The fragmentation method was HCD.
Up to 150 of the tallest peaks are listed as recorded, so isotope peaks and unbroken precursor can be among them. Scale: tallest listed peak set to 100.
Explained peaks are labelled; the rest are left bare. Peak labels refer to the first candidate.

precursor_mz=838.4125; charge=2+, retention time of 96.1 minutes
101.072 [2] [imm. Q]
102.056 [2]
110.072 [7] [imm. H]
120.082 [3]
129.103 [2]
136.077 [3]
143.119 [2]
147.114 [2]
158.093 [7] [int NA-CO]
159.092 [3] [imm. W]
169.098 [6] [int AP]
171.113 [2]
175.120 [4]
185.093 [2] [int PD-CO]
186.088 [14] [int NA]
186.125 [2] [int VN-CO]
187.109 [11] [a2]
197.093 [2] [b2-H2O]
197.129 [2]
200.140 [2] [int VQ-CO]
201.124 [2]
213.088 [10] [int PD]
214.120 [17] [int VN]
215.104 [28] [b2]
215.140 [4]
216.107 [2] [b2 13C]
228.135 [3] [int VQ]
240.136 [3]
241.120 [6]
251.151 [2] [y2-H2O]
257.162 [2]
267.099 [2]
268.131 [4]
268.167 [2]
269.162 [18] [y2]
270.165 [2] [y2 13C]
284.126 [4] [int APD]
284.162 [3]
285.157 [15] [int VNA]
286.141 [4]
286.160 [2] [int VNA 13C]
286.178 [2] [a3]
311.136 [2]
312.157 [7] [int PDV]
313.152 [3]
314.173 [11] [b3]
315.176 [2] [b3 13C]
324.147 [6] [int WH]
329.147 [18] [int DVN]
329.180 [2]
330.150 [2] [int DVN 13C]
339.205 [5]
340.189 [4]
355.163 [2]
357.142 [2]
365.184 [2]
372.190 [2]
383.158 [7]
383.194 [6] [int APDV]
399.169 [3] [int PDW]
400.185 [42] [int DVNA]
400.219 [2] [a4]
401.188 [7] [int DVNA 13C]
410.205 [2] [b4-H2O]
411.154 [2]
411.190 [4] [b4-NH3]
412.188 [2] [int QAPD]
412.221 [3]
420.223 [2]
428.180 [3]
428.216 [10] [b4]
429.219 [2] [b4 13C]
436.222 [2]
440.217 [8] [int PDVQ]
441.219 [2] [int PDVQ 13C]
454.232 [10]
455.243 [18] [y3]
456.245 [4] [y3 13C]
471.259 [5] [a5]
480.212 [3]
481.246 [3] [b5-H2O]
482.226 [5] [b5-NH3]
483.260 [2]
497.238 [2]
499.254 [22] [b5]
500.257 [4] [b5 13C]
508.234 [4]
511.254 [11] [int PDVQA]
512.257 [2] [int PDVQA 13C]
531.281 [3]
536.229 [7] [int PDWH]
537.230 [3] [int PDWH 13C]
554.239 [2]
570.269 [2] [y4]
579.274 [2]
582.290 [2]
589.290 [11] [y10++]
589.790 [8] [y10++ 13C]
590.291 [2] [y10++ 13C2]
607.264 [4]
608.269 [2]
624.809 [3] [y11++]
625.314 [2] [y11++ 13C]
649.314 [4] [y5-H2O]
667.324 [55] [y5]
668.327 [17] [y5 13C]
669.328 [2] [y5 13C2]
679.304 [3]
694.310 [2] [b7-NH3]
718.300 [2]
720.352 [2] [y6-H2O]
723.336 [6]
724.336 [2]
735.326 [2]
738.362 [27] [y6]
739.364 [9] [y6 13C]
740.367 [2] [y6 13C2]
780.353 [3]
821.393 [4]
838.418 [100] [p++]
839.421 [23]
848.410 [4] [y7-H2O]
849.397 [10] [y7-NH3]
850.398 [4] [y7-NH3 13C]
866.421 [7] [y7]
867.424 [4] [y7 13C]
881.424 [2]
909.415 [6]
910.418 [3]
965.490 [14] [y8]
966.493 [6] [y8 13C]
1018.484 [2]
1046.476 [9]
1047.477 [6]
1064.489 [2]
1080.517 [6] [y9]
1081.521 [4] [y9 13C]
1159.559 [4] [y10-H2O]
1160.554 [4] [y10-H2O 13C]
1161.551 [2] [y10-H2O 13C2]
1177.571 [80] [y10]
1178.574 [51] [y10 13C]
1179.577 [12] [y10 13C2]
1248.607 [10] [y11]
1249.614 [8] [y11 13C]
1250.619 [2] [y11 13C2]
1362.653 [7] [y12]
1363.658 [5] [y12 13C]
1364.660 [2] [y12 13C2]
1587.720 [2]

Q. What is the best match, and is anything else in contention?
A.
- VDVNAPDVQAPDWHL	0.99

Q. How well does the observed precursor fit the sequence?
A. +6.1 ppm, based on a calculated m/z of 838.4074.

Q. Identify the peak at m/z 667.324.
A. The signal at m/z 667.324 is annotated y5: the last 5 residues (PDWHL), charge 1+.

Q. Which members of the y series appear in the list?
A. y2, y3, y4, y5, y6, y7, y8, y9, y10, y11 and y12.

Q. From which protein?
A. Neuroblast differentiation-associated protein AHNAK (AHNAK, Q09666), residues 2494 to 2508.